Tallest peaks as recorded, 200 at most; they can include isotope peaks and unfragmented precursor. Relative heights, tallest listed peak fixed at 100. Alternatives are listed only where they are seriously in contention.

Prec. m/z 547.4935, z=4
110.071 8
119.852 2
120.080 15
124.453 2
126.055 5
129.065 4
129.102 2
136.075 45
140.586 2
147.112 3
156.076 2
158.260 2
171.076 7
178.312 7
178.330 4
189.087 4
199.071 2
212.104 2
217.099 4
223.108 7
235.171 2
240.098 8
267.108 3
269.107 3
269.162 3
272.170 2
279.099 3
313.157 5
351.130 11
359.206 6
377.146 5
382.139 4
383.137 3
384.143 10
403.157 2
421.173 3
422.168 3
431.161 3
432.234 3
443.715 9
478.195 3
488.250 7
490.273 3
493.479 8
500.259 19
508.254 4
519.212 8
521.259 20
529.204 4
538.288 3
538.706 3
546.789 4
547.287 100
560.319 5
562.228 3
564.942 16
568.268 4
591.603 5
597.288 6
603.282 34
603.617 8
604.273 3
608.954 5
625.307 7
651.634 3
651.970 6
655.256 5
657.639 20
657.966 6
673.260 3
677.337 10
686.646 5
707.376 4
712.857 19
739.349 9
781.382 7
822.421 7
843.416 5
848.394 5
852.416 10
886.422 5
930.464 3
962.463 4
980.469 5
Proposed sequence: ESYDMHASN[-17.0265]GILFNHESPR (moderate)
Precursor neutral mass: 2185.945 Da
Peak annotations:
272.170 y2
359.206 y3
488.250 y4
625.307 y5
313.157 y5^2
739.349 y6
886.422 y7
443.715 y7^2
500.259 y8^2
677.337 y12^2
712.857 y13^2
781.382 y14^2
521.259 y14^3
564.942 y15^3
603.282 y16^3
657.639 y17^3
493.479 y17^4
686.646 y18^3
382.139 b6^2
199.071 b2-H2O
189.087 a2
267.108 int(HE)
269.107 int(MH)
279.099 int(YD)
110.071 Imm-H
120.080 Imm-F
136.075 Imm-Y
603.617 y16^3 iso1

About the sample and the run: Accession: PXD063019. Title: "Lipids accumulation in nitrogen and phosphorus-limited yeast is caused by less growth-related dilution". Species listed for the study: Yarrowia lipolytica and Rhodotorula toruloides. Sample conditions: strain: IFO0880; material: cells; method: label-free data-dependent acquisition, Orbitrap Fusion Lumos. The protease here was trypsin. The fragmentation method was HCD.